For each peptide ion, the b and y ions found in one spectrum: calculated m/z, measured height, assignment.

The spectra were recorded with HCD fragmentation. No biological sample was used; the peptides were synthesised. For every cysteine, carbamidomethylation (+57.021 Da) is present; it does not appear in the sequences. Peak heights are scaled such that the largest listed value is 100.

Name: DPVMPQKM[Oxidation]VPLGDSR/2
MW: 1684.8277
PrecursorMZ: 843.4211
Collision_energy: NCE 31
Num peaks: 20
175.119 9 y1
213.087 18 b2
262.151 68 y2
312.155 100 b3
434.199 3 y4
443.196 19 b4
509.771 5 y9^2+
547.283 4 y5
622.327 67 y11^2+
644.336 43 y6
687.847 26 y12^2+
737.381 4 y13^2+
743.405 14 y7
785.908 62 y14^2+
890.440 15 y8
1018.535 8 y9
1146.594 4 y10
1243.646 73 y11
1374.687 9 y12
1424.691 4 b13

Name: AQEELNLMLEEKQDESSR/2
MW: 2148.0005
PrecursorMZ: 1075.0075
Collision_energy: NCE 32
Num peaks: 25
175.119 22 y1
200.103 75 b2
262.151 10 y2
329.146 47 b3
349.183 37 y3
458.188 57 b4
478.226 75 y4
571.272 23 b5
593.253 34 y5
685.315 18 b6
721.311 60 y6
789.875 17 y13^2+
798.399 45 b7
846.417 21 y14^2+
849.406 61 y7
910.938 21 y15^2+
929.440 25 b8
975.460 26 y16^2+
978.449 70 y8
1042.524 6 b9
1107.491 80 y9
1220.575 100 y10
1351.616 87 y11
1464.700 30 y12
1578.743 30 y13

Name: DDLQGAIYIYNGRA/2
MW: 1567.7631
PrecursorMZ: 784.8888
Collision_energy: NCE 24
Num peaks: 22
231.061 6 b2
246.156 1 y2
303.178 9 y3
344.145 26 b3
417.220 15 y4
472.204 19 b4
529.225 11 b5
580.284 49 y5
600.262 43 b6
613.320 13 y11^2+
669.862 8 y12^2+
693.368 34 y6
713.346 26 b7
740.365 4 b13^2+
856.431 100 y7
876.410 16 b8
969.515 49 y8
989.494 8 b9
1040.552 13 y9
1097.574 64 y10
1152.557 3 b10
1225.632 9 y11

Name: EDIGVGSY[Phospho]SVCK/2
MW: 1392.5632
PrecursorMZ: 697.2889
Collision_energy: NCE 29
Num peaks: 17
147.113 7 y1
245.077 23 b2
307.143 11 y2
358.161 3 b3
415.182 8 b4
440.667 4 y7^2+
490.201 2 y8^2+
493.244 5 y4
514.251 6 b5
518.712 1 y9^2+
575.254 7 y10^2+
736.274 4 y5
823.306 9 y6
880.327 100 y7
979.395 13 y8
1036.417 47 y9
1149.501 2 y10

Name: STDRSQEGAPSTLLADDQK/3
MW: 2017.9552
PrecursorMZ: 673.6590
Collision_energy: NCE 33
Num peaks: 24
147.113 3 y1
189.087 3 b2
275.171 14 y2
390.198 9 y3
402.678 2 b7^2+
431.188 7 b8^2+
460.215 2 b4
466.707 3 b9^2+
505.225 13 y4
515.233 3 b10^2+
544.285 18 y10^2+
576.262 39 y5
675.306 7 b6
689.346 46 y6
802.430 18 y7
804.348 8 b7
861.370 25 b8
903.478 17 y8
932.407 100 b9
990.510 20 y9
1087.563 28 y10
1116.492 2 b11
1217.539 4 b12
1330.623 2 b13

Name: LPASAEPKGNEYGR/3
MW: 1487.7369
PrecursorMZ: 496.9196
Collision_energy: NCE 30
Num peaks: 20
175.119 2 y1
211.144 9 b2
232.140 2 y2
282.181 2 b3
395.204 7 y3
412.206 5 y7^2+
460.733 62 y8^2+
524.246 2 y4
525.254 5 y9^2+
560.773 9 y10^2+
569.293 2 b6
604.289 66 y11^2+
638.289 4 y5
639.807 100 y12^2+
688.334 56 y13^2+
695.311 29 y6
823.406 5 y7
920.458 35 y8
1049.501 2 y9
1120.538 1 y10